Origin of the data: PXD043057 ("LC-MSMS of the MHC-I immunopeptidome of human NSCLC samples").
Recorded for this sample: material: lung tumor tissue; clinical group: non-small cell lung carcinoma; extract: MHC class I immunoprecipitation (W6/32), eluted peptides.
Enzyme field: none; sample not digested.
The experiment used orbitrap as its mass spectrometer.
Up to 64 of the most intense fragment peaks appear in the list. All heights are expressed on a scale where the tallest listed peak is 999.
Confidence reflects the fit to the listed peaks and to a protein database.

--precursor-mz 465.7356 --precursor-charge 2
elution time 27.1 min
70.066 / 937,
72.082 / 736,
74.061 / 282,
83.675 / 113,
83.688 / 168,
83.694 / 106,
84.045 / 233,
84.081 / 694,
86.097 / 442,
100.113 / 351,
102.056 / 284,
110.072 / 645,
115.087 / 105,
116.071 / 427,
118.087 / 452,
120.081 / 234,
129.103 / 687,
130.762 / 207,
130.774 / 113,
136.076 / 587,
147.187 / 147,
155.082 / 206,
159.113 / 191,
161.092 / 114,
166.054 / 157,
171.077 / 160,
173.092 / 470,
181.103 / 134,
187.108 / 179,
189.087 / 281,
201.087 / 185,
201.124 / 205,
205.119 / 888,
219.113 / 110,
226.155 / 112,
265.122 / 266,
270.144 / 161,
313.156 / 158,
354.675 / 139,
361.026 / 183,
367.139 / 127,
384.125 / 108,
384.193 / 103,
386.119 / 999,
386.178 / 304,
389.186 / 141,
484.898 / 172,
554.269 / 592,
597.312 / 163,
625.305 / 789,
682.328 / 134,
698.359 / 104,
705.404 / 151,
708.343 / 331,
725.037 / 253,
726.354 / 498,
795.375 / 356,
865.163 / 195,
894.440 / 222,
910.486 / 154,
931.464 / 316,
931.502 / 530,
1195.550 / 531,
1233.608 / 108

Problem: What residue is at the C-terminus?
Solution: Valine, V.

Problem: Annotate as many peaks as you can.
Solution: [(118.087, "y1 +V"), (205.119, "y2 +S"), (386.178, "b3 +NRD"), (554.269, "b5 +PA"), (625.305, "b6 +A"), (313.156, "b6++"), (726.354, "b7 +T"), (187.108, "y2-H2O"), (708.343, "b7-H2O"), (354.675, "b7-H2O++"), (795.375, "b8-H2O"), (597.312, "a6"), (698.359, "a7"), (70.066, "immonium P"), (72.082, "immonium V"), (74.061, "immonium T")]

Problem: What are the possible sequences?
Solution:
1) NRDPAATSV (firm)

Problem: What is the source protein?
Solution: Ubiquitin-conjugating enzyme E2 C (UBE2C, O00762), residues 5 to 13.

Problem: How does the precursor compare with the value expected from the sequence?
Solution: A theoretical m/z of 465.7356 puts the error at 0.0 ppm.

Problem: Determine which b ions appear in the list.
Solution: b3, b5, b6 and b7.